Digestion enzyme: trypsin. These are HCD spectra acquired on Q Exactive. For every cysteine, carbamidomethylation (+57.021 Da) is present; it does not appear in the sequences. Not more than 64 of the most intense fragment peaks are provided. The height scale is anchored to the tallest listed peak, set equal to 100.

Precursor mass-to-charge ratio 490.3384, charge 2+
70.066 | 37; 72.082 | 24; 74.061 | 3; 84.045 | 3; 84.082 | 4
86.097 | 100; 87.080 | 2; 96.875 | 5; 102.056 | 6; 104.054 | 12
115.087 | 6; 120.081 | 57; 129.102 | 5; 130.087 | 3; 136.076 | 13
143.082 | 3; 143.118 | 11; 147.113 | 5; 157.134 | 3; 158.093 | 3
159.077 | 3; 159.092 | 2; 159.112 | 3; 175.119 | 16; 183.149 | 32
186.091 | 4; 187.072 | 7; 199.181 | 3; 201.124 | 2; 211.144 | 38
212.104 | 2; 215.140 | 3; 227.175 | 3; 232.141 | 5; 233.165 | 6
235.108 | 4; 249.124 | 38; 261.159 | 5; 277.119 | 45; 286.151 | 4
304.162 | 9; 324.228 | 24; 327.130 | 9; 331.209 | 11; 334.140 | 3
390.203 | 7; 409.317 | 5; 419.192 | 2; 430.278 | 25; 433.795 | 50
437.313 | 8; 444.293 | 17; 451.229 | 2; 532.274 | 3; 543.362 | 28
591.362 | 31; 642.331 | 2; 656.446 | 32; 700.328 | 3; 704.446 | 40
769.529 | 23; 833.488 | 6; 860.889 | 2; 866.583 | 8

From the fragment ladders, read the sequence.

Precursor m/z 490.3384 at 2+ works out to 978.662 Da neutral mass.

Beginning at water plus a proton (19.018), read the y ions from the C-terminus:
y1 175.119: +156.101 = R
y 430.278: +255.159 = a gap consistent with R + V
y 543.362: +113.084 = L/I
y 656.446: +113.084 = L/I
y 769.529: +113.083 = L/I
y 866.583: +97.054 = P
Remaining mass between the last y ion and MH+: 113.09 = L/I

b series, read from the N-terminus, starting from a proton (1.007):
b2 211.144: +210.137 = a gap consistent with L/I + P
b3 324.228: +113.084 = L/I
b4 437.313: +113.085 = L/I

Combined: LPLLL(255.159 Da)R. These steps give only the mass of each gap. L = Leu or Ile.

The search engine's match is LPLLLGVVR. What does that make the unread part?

Gap 255.159 -> GVV (255.158)
The peptide's calculated mass is 978.659 Da.

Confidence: 99%
Fragment annotation: imm(P) (70.066), imm(V) (72.082), imm(L/I) (86.097), y1-NH3 (158.093), y1 (175.119), a2 (183.149), internal LL-CO (199.181), b2 (211.144), internal LL (227.175), b3 (324.228), a4 (409.317), y4 (430.278), y8^2 (433.795), b4 (437.313), y5 (543.362), y6 (656.446), y7 (769.529), y8 (866.583)
Probably co-isolated: FELFIVGR [z=2] - y2 (232.141), b2 (277.119), y3 (331.209), b3 (390.203), y4 (444.293), y5 (591.362), y6 (704.446), y7 (833.488)